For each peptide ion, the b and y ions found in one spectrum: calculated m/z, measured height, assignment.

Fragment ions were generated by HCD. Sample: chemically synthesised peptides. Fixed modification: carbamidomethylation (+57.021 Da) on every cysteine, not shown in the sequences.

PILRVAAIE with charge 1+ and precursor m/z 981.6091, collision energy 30
211.144 749 b2
324.228 999 b3
480.329 290 b4
579.398 130 b5
721.472 200 b7
834.556 769 b8

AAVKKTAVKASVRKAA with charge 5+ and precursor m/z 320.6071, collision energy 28
143.081 180 b2
145.097 70 y3²⁺
161.092 70 y2
272.682 40 y5²⁺
277.512 30 y8³⁺
289.187 60 y3
310.535 50 y9³⁺
316.198 340 y6²⁺
334.214 100 y10³⁺
351.716 679 y7²⁺
367.896 70 y11³⁺
370.245 30 b4
385.250 30 b8²⁺
410.594 210 y12³⁺
415.764 759 y8²⁺
445.288 130 y4
449.298 50 b9²⁺
453.293 759 y13³⁺
465.298 270 y9²⁺
480.312 90 b14³⁺
486.316 420 y14³⁺
500.817 270 y10²⁺
544.357 210 y5
551.341 659 y11²⁺
599.388 120 b6
615.388 729 y12²⁺
631.389 919 y6
679.436 80 y13²⁺
702.426 999 y7
830.521 240 y8
929.589 40 y9
1000.626 60 y10

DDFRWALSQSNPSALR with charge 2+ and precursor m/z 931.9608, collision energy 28
175.119 30 y1
534.231 20 b4
543.325 20 y5
816.934 999 y14²⁺
874.447 170 y15²⁺
959.490 20 y9
1072.575 20 y10
1143.612 10 y11
1320.597 10 b11
1329.691 20 y12

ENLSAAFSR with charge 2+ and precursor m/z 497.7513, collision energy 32
175.119 70 y1
244.093 320 b2
262.151 90 y2
357.177 30 b3
409.219 190 y3
480.257 450 y4
551.294 619 y5
638.326 999 y6
751.410 300 y7
865.453 20 y8

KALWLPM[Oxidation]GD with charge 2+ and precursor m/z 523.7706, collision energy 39
134.045 420 y1
191.066 390 y2
200.139 90 b2
306.697 10 b5²⁺
313.223 320 b3
338.102 340 y3
355.223 20 b6²⁺
435.154 999 y4
499.303 310 b4
548.238 110 y5
612.387 949 b5
709.440 30 b6
856.475 20 b7

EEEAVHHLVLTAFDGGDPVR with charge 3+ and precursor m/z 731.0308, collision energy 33
175.119 150 y1
186.124 20 y3²⁺
259.092 80 b2
274.187 10 y2
371.240 999 y3
388.135 30 b3
416.683 50 b7²⁺
431.706 10 y8²⁺
459.172 20 b4
473.225 160 b8²⁺
486.267 20 y4
522.759 150 b9²⁺
543.289 40 y5
579.301 70 b10²⁺
600.310 519 y6
629.825 20 b11²⁺
665.344 40 b12²⁺
695.299 80 b6
715.337 440 y7
748.896 10 y14²⁺
832.358 140 b7
862.405 380 y8
902.479 40 y17²⁺
933.442 240 y9
945.442 110 b8
967.000 10 y18²⁺
1031.521 10 y19²⁺
1034.490 230 y10
1044.511 130 b9
1147.574 150 y11
1157.595 40 b10
1246.643 50 y12
1359.727 50 y13

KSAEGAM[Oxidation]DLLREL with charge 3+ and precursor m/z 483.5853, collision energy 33
132.102 140 y1
216.134 20 b2
261.145 10 y2
265.668 10 y4²⁺
272.640 50 b6²⁺
287.171 30 b3
322.211 20 y5²⁺
346.158 110 b7²⁺
403.671 50 b8²⁺
417.246 370 y3
453.242 20 y7²⁺
473.235 150 b5
530.330 999 y4
544.273 599 b6
594.806 20 b11²⁺
643.414 230 y5
659.327 20 b12²⁺
691.308 40 b7
758.441 390 y6
806.335 230 b8
905.476 10 y7
919.419 10 b9

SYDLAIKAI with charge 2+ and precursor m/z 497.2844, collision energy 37
132.102 170 y1
203.139 110 y2
251.103 709 b2
331.234 999 y3
366.130 859 b3
444.318 190 y4
479.214 60 b4
515.355 130 y5
550.251 70 b5
628.439 60 y6
743.466 110 y7
862.467 20 b8

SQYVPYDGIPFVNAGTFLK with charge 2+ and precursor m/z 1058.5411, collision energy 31
216.098 869 b2
379.161 999 b3
407.265 10 y3
478.230 130 b4
508.313 20 y4
565.334 40 y5
636.372 40 y6
750.414 100 y7
819.930 40 y15²⁺
849.483 40 y8
996.551 20 y9
1023.478 20 b9
1093.604 599 y10
1206.688 20 y11
1263.710 80 y12
1378.737 30 y13
1541.800 10 y14
1638.853 200 y15

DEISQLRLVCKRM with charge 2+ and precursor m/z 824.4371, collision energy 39
150.058 33 y1
245.077 999 b2
306.159 115 y2
358.161 246 b3
434.254 82 y3
445.193 82 b4
538.315 33 y8²⁺
573.251 33 b5
594.285 147 y4
602.344 49 y9²⁺
645.860 33 y10²⁺
686.336 16 b6
693.353 147 y5
702.402 229 y11²⁺
749.912 147 b12²⁺
766.924 377 y12²⁺
806.438 229 y6
842.437 98 b7
955.521 49 b8
1054.589 82 b9
1214.620 49 b10
1342.715 49 b11

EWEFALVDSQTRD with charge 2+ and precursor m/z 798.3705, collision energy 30
290.146 60 y2
316.129 430 b2
391.194 100 y3
445.172 310 b3
519.252 60 y4
592.240 40 b4
606.284 609 y5
663.277 150 b5
721.311 899 y6
776.361 110 b6
820.380 999 y7
875.430 30 b7
933.464 929 y8
1004.501 789 y9
1151.569 609 y10
1280.612 360 y11

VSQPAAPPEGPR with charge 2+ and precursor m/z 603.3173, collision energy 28
187.108 20 b2
315.166 40 b3
326.674 90 y6²⁺
329.193 40 y3
362.193 10 y7²⁺
446.238 430 y9²⁺
483.256 10 b5
510.267 30 y10²⁺
554.293 50 b6
555.289 40 y5
652.341 539 y6
723.378 120 y7
794.416 80 y8
891.468 999 y9